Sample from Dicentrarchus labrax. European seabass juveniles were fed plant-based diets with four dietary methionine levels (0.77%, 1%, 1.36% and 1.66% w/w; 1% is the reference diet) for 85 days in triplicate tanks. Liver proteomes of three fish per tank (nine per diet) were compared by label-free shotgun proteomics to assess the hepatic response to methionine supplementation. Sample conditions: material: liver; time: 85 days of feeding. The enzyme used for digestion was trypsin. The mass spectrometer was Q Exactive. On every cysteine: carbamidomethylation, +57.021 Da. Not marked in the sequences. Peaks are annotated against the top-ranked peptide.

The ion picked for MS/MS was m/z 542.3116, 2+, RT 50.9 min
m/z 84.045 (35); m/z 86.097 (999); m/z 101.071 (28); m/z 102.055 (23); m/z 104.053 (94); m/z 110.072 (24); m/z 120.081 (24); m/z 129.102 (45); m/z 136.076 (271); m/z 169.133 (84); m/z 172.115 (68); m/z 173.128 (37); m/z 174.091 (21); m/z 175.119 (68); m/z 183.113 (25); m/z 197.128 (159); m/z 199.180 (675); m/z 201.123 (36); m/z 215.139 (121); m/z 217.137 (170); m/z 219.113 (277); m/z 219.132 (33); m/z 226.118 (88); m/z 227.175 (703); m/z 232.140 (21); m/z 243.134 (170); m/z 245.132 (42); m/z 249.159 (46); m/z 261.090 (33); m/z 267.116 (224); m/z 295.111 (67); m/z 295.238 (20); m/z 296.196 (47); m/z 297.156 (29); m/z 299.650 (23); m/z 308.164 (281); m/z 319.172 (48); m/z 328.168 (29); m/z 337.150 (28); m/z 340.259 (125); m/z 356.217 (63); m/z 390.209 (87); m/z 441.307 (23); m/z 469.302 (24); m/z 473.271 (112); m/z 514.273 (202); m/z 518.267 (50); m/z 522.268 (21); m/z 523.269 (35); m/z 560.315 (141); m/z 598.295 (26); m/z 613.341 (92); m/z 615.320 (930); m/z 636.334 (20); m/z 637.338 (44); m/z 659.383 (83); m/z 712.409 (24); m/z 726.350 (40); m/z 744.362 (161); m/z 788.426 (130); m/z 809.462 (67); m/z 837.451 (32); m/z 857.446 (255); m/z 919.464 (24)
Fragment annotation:
- imm. E-H2O, 84.045
- imm. L/I, 86.097
- imm. Q, 101.071
- imm. E, 102.055
- y1, 175.119
- a2, 199.180
- internal LE-CO, 215.139
- internal PQ, 226.118
- b2, 227.175
- y2, 232.140
- internal LE, 243.134
- internal PQA, 297.156
- y6-NH3++, 299.650
- y6++, 308.164
- y3, 319.172
- b3, 340.259
- internal LLE, 356.217
- y4, 390.209
- a4, 441.307
- b4, 469.302
- y5, 518.267
- y6-NH3, 598.295
- y6, 615.320
- y7-H2O, 726.350
- y7, 744.362
- y8, 857.446
Candidate peptides:
- LLLEPQASGR | very high
Mods: none
Chemical formula: C47H82N14O15
Precursor error: +0.2 ppm
Intensity explained: 64%
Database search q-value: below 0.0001
From protein: PurE domain-containing protein (paics, A0A8C4F1X2)
Taxon: Dicentrarchus labrax
Measured neutral mass: 1082.609 Da
Order taken from the database: none